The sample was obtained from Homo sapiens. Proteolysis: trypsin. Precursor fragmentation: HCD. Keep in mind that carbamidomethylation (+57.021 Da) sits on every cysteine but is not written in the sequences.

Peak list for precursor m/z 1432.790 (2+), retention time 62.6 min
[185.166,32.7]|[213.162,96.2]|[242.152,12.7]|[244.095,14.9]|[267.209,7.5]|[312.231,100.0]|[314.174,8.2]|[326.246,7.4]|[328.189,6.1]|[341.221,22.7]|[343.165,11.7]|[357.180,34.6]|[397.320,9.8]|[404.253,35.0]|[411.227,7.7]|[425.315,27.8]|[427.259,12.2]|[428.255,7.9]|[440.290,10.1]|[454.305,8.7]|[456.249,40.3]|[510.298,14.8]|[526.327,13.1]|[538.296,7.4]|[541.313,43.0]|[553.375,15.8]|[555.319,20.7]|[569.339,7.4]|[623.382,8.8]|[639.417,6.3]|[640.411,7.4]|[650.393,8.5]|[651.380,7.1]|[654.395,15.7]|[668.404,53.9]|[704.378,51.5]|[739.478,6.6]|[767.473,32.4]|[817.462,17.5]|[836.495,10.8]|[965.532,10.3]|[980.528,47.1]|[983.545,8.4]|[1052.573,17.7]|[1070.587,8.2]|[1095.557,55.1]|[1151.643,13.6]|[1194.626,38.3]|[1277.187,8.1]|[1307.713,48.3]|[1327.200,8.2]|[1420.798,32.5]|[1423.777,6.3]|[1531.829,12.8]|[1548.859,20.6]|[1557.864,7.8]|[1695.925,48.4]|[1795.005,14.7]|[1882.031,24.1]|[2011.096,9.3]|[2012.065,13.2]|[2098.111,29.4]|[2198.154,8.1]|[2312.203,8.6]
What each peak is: b3 (312.231), b2 (213.162), y9 (1095.557), b6 (668.404), y6 (704.378), y14 (1695.925), y11 (1307.713), y8 (980.528), y5 (541.313), VLQD internal (456.249), y10 (1194.626), y4 (404.253), LQD internal (357.180), a2 (185.166), y12 (1420.798), b7 (767.473), y18 (2098.111), b4 (425.315), y16 (1882.031), VLQ internal (341.221), y13 (1548.859), b10-H2O (1052.573), y7 (817.462), b5 (553.375), QD internal (244.095), y15 (1795.005), b11-H2O (1151.643), y13-NH3 (1531.829), LQ internal (242.152), QDV internal (343.165), b8-H2O (836.495), b9-H2O (965.532), a4 (397.320), IVLQ internal (454.305), y20 (2312.203), b6-H2O (650.393), b9 (983.545), b10 (1070.587), y22^2 (1277.187), b14 (1557.864), IVL internal (326.246), a6 (640.411), b6-NH3 (651.380), a7 (739.478), parent-H2O^2 (1423.777), LVD internal (328.189)
ID: VIVLQDVSESVFQLLVDYIYHGTVK
Estimated confidence: confident
PTMs: none | Elemental formula: C134H210N30O39 | Calculated monoisotopic mass: 2863.5371 Da | Explained intensity: 86% | Cleavages seen: 19 of 24 | Precursor neutral mass: 2863.565 Da